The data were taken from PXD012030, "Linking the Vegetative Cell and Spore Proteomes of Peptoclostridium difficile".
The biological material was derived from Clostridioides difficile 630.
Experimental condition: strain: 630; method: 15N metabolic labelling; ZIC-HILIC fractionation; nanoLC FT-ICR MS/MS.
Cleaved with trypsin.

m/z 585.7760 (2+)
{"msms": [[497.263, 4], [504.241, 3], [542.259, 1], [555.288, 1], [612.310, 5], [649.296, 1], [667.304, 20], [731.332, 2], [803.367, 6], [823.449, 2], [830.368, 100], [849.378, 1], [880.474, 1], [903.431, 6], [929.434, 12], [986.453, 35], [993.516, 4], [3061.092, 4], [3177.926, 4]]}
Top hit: SPGVYYAEER
Reliability: 99%
Modifications: none
Molecular formula: C52H75N13O18
Intensity explained: 82%
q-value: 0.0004
Precursor neutral mass: 1169.537 Da
Peak annotations:
830.37 y6
929.43 y7
986.45 y8
542.26 y9(2+)
504.24 b5
667.30 b6
649.30 b6-18
849.38 b8-18